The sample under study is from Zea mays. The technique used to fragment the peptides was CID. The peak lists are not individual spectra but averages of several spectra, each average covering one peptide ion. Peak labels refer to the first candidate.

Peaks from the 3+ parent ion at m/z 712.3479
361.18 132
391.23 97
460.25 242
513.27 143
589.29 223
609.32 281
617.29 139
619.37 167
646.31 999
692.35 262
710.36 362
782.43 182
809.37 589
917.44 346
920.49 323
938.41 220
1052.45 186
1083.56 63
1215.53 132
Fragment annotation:
| m/z | ion |
|---|---|
| 361.18 | y3 |
| 460.25 | y4 |
| 589.29 | y5 |
| 646.31 | y6 |
| 809.37 | y7 |
| 938.41 | y8 |
| 1052.45 | y9 |
| 1215.53 | y10 |
| 917.44 | y16^2+ |
| 609.32 | b6 |
| 710.36 | b7 |
| 920.49 | b9 |
| 1083.56 | b10 |
| 692.35 | b7-H2O |
| 617.29 | internal PIYNE |
| 619.37 | internal PPITPI |
Candidates, best first: {"ATEPPITPIYNEYGEVEGR": "high, 99%"}
Molecular formula: C95H143N23O33 | Theoretical neutral mass: 2134.0219 Da | Backbone bonds with an ion: 11 of 18 | Residues the ladder does not order: A1-E3, P4-I6, P8-I9, E17-R19